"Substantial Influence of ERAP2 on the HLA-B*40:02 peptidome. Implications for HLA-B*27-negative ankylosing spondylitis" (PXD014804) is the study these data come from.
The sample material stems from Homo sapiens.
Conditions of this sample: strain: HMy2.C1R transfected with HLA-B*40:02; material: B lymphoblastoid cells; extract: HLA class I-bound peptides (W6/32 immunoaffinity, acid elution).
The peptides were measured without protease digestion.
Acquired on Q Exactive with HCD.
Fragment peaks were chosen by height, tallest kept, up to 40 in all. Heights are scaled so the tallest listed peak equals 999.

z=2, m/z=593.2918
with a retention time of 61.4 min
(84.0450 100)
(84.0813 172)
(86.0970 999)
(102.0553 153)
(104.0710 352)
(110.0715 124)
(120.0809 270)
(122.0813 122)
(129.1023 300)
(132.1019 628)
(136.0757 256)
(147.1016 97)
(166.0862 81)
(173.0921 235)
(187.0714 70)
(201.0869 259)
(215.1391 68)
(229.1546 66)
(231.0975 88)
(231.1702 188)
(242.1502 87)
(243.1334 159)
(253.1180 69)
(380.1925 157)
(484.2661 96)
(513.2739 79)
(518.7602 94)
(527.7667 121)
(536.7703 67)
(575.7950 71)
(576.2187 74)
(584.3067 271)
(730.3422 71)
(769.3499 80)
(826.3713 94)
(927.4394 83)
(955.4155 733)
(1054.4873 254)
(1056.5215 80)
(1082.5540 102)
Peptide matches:
* IEHPEYGEVI | secure, 99%
Theoretical neutral mass: 1184.5714 Da
Precursor error: -1.9 ppm
Matched intensity: 54%
Backbone bonds with an ion: 6 of 9
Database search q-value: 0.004
Stretches of unproven order: I1-E2, P4-Y6
Labelled peaks:
m/z 84.0450: imm E-H2O
m/z 86.0970: imm L/I
m/z 102.0553: imm E
m/z 110.0715: imm H
m/z 132.1019: y1
m/z 136.0757: imm Y
m/z 187.0714: int. GE
m/z 215.1391: a2
m/z 231.1702: y2
m/z 243.1334: b2
m/z 380.1925: b3
m/z 769.3499: b6
m/z 826.3713: b7
m/z 955.4155: b8
m/z 1054.4873: b9